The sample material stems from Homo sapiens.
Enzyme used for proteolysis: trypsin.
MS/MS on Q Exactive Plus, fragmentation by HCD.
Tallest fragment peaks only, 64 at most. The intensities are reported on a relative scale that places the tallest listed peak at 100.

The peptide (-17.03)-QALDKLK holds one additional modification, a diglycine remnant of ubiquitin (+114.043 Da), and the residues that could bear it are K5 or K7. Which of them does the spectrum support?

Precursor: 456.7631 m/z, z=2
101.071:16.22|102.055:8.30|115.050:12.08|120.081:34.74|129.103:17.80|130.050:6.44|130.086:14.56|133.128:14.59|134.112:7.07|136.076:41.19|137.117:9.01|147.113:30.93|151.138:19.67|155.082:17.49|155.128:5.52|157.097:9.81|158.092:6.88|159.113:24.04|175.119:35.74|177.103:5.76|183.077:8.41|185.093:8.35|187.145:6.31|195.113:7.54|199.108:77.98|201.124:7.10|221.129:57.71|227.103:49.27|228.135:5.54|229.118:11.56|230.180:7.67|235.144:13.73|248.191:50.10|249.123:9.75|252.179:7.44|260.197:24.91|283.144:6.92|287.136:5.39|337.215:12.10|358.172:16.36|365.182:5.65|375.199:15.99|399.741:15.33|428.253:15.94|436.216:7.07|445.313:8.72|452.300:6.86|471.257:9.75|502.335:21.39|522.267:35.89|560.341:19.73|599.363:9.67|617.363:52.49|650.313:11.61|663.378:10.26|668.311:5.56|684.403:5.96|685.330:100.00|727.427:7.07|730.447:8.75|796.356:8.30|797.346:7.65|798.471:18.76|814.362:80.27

The ions y1 at 147.113 and y2 at 260.197 fit K5 and not K7. Result: site K5, (-17.03)-QALDK(+114.04)LK.

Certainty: very high, 99%
Peaks accounted for:
- 147.113: y1
- 260.197: y2
- 502.335: y3
- 617.363: y4
- 730.447: y5
- 183.077: b2
- 129.103: y1-H2O
- 130.086: y1-NH3
- 375.199: b6-NH3++
- 155.082: a2
- 101.071: imm(Q)